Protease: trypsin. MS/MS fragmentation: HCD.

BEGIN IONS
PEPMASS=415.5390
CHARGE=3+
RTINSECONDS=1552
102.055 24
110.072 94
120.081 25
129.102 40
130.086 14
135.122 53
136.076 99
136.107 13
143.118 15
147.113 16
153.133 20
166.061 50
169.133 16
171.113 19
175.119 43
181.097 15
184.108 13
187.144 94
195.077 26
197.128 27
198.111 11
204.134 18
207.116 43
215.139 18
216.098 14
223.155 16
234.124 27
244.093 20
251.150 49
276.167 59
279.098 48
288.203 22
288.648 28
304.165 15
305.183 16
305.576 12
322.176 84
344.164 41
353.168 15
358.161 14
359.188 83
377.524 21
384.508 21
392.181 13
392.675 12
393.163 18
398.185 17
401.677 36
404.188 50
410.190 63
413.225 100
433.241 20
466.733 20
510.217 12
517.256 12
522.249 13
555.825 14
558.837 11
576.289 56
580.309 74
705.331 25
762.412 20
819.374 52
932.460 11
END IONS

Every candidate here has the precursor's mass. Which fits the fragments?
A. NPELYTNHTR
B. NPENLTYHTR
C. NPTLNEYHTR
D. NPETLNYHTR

C, namely NPTLNEYHTR. Matched b and y ions per candidate: 5 for A, 7 for B, 13 for C and 7 for D.

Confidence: very strong
Identified fragments: [(102.055, "imm E"), (110.072, "imm H"), (136.076, "imm Y"), (175.119, "y1"), (184.108, "a2"), (187.144, "int TL-CO"), (195.077, "b2-NH3"), (197.128, "int TL-H2O"), (198.111, "y3-H2O 2+"), (207.116, "y3 2+"), (215.139, "int TL"), (216.098, "int NE-CO"), (244.093, "int NE"), (276.167, "y2"), (288.648, "y4 2+"), (344.164, "y5-H2O 2+"), (353.168, "y5 2+"), (377.524, "y9 3+"), (401.677, "y6-NH3 2+"), (410.190, "y6 2+"), (413.225, "y3"), (466.733, "y7 2+"), (517.256, "y8 2+"), (576.289, "y4"), (705.331, "y5"), (819.374, "y6"), (932.460, "y7")]